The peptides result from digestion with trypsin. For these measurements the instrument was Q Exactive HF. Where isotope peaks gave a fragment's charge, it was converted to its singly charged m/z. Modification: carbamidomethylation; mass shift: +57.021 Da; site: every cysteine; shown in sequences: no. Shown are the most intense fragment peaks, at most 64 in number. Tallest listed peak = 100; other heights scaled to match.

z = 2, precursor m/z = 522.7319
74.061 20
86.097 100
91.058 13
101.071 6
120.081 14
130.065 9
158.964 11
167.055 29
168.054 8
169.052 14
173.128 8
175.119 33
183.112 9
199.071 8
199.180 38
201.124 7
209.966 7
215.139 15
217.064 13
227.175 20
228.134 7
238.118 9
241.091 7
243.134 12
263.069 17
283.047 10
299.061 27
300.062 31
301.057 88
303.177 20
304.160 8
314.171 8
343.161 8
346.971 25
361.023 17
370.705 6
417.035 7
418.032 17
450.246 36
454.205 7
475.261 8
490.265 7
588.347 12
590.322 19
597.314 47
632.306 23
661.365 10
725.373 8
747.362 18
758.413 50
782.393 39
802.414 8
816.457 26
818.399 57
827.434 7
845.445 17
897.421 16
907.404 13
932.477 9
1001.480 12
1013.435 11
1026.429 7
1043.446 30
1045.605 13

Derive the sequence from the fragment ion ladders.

Precursor at m/z 522.7319 and 2+, hence neutral mass 1043.449 Da.

With water plus a proton (19.018) as the starting point, the y ladder from the C-terminus reads:
y1 175.119: +156.101 = R
y2 303.177: +128.058 = Q
y3 450.246: +147.069 = F
y4 597.314: +147.068 = F
y5 725.373: +128.059 = Q
y6 782.393: +57.020 = G
y7 897.421: +115.028 = perhaps D
Delta mass, final y ion to intact peptide (MH+): 147.04 = M(+15.99)

So far the sequence reads M(+15.99)[115.028]GQFFQR, with masses in place of the unread parts.

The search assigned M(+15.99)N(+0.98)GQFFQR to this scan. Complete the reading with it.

N(+0.98) weighs 115.027, for the gap of 115.028.
Calculated mass 1043.449 Da; observed 1043.449 Da.

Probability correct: 0.99
Peak assignments:
immonium Q	101.071
immonium F	120.081
y1	175.119
b2-CH4SO	199.071
b2	263.069
y2	303.177
y3	450.246
y4	597.314
y5	725.373
y6	782.393
y7	897.421